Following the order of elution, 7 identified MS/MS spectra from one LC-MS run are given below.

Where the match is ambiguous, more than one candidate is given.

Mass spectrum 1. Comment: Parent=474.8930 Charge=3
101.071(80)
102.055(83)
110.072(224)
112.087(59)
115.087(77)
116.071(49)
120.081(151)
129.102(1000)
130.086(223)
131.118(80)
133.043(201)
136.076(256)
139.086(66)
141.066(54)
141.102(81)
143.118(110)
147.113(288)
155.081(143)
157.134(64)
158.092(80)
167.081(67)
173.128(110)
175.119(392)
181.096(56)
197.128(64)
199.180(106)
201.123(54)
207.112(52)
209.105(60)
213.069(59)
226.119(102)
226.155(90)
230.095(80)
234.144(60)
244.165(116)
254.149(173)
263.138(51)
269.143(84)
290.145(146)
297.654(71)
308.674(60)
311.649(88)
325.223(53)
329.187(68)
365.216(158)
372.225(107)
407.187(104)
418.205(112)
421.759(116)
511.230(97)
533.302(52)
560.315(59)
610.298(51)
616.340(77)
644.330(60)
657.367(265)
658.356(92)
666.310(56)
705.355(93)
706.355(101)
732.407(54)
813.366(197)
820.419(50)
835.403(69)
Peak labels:
y1 147.11
y2 234.14
y7 813.37
y7++ 407.19
b5 511.23
b6 610.30
y1-H2O 129.10
y1-NH3 130.09
a1 133.04
a2 230.10
internal PGV 254.15
Imm-H 110.07
Best hit: C(cam)PPGVVPAC(cam)HNSK
Confidence: 0.90
Modified residues: carbamidomethylation on C1 and carbamidomethylation on C9; Matched intensity: 35%

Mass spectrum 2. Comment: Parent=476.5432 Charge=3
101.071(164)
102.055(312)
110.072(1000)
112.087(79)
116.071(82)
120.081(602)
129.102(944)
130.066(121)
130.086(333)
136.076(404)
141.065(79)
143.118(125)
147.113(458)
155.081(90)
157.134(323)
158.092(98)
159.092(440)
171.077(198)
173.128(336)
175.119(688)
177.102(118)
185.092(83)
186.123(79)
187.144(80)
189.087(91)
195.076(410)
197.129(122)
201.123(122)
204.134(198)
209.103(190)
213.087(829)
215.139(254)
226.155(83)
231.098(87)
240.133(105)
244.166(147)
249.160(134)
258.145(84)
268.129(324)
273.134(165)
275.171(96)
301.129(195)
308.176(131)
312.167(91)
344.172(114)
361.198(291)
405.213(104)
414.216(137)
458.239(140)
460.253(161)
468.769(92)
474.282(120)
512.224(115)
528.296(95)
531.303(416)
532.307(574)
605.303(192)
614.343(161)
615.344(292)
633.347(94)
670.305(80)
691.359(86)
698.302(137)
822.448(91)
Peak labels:
y1 147.11
y2 204.13
y5++ 244.17
y7++ 361.20
y1-H2O 129.10
y1-NH3 130.09
y2-H2O 186.12
b2-H2O 185.09
Best hit: TTDNDC(cam)SM(ox)VALGK
Confidence: 0.90
Modified residues: carbamidomethylation on C6 and oxidation on M8; Matched intensity: 17%

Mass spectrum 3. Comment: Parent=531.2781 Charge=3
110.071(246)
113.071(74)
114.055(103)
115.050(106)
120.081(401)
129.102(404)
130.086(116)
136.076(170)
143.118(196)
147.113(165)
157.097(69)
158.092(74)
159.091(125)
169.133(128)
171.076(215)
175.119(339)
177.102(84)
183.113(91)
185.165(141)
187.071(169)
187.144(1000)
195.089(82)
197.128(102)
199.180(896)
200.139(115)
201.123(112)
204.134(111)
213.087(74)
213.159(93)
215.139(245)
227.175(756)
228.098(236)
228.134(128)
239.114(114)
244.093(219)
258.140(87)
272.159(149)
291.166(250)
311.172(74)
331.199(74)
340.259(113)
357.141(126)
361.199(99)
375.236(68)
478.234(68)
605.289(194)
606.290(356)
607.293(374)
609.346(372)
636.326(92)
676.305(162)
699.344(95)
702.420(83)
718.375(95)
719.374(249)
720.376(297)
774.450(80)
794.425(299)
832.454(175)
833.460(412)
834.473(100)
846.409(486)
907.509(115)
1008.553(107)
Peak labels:
y1 175.12
y3 375.24
y5 609.35
y7 794.43
y8 907.51
y9 1008.55
b1 114.06
b2 171.08
b3 228.10
b4 357.14
y1-NH3 158.09
y6-NH3 720.38
internal AGV 228.13
internal GGE 244.09
internal TLG 272.16
Imm-H 110.07
Best hit: (ac)-AGGEAGVTLGQPHLSR
Confidence: 0.99
Modified residues: acetylation on the N-terminus; Matched intensity: 24%

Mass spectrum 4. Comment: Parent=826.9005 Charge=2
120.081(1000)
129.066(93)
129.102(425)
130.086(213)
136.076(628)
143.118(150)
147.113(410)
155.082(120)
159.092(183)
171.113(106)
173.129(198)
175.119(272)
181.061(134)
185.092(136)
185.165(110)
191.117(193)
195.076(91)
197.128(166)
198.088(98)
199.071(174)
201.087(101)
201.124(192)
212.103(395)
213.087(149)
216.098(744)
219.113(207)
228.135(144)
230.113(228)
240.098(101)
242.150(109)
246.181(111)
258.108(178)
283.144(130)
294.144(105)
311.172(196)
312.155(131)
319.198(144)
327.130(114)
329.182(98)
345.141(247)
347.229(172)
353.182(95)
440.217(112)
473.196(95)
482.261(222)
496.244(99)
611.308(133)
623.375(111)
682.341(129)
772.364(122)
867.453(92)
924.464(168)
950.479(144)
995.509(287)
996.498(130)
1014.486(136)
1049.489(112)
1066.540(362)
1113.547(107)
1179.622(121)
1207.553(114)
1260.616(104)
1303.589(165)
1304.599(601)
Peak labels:
y1 147.11
y2 246.18
y3 347.23
y5 623.38
y7 867.45
y8 1014.49
b2 230.11
b3 329.18
y1-H2O 129.10
y1-NH3 130.09
y8-CH4SO 950.48
y9-CH4SO 1113.55
y10-CH4SO 1260.62
b2-H2O 212.10
b2-NH3 213.09
b3-H2O 311.17
b3-NH3 312.16
Imm-F 120.08
Imm-Y 136.08
Best hit: QTVFYM(ox)EDYLTVK
Confidence: 0.99
Modified residues: oxidation on M6; Matched intensity: 38%

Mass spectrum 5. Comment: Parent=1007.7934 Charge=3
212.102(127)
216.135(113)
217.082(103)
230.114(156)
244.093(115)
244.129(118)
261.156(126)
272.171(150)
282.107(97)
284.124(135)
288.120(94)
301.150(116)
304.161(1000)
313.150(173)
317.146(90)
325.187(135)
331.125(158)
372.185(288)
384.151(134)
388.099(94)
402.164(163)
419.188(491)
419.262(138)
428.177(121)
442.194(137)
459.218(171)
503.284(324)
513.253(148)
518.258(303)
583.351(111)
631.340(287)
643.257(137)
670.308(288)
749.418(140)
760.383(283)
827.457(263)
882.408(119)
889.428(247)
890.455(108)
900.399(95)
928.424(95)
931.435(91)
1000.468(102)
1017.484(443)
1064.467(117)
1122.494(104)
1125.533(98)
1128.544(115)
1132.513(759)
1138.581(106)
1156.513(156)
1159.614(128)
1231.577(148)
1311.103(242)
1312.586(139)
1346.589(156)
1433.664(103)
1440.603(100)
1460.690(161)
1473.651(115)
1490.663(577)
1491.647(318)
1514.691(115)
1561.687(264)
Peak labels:
y2 304.16
y3 419.19
y4 518.26
y5 631.34
y6 760.38
y7 889.43
y8 1017.48
y9 1132.51
y10 1231.58
y11 1346.59
y12 1433.66
y13 1490.66
y14 1561.69
b3 301.15
b4 372.19
b5 459.22
b7 670.31
b9 900.40
b15 1460.69
y3-NH3 402.16
y8-NH3 1000.47
y13-NH3 1473.65
b3-NH3 284.12
b5-NH3 442.19
b9-H2O 882.41
b16-NH3 1514.69
internal PN 212.10
internal DQ 244.09
internal PNT 313.15
internal AGSD 331.13
Best hit: TAQASPNTELDFGGAAGSDVDQEEIVDER
Confidence: 0.98
Modified residues: none; Matched intensity: 62%

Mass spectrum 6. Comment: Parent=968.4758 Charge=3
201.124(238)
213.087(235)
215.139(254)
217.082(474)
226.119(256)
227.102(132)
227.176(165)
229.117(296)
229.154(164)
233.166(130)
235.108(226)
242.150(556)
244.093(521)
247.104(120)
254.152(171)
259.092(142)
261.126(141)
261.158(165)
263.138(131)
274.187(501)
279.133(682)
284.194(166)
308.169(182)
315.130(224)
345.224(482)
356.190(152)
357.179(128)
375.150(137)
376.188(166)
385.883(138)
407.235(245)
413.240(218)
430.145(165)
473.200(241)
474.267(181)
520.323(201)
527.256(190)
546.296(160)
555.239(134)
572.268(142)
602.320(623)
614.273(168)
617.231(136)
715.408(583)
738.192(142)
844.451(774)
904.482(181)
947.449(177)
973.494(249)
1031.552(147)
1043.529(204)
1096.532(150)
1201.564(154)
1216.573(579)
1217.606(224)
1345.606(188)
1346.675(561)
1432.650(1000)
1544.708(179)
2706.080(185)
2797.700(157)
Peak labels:
y2 274.19
y3 345.22
y4 474.27
y5 602.32
y6 715.41
y7 844.45
y8 973.49
y10 1216.57
y11 1345.61
y12 1432.65
b2 217.08
b5 473.20
b6 572.27
b9 947.45
b6-NH3 555.24
internal LAV 284.19
internal EAN 315.13
internal ANAV 356.19
internal FDI 376.19
internal DILA 413.24
Best hit: SEANAVFDILAVLQSEDQEEIQEAVR
Confidence: 0.90
Modified residues: none; Matched intensity: 45%

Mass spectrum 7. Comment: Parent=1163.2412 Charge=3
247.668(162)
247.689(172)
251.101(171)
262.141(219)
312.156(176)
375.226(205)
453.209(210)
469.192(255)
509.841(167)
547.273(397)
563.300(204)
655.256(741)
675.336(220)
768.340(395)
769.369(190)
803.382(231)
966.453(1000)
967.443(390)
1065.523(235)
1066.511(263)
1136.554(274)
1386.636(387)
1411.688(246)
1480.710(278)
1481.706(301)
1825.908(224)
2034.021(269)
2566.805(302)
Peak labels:
y2 262.14
y3 375.23
y5 547.27
y6 675.34
y7 803.38
y8 966.45
y9 1065.52
y10 1136.55
y12 1386.64
b4 469.19
b6 655.26
b7 768.34
b13 1411.69
b17 1825.91
b14-H2O 1480.71
b14-NH3 1481.71
a3 312.16
internal SY 251.10
Best hit: (pyro)-QLDEGEISTIDKVSVLDYLSYAVYQQGDLDK
Confidence: 0.90
Modified residues: cyclisation to pyroglutamate on the N-terminus; Matched intensity: 72%

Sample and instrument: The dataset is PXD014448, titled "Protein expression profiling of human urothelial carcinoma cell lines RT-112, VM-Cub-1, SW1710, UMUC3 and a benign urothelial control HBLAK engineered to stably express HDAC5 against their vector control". Species sampled: Homo sapiens. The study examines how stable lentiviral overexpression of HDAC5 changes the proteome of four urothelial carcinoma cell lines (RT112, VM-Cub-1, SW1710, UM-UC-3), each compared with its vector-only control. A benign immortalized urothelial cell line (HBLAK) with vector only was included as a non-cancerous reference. Sample conditions: strain: UM-UC-3; material: cultured cells; genotype: empty vector control; health: urothelial carcinoma; medium: DMEM GlutaMAX with 10% fetal calf serum. The proteins were cleaved with trypsin. Acquired on Q Exactive with HCD.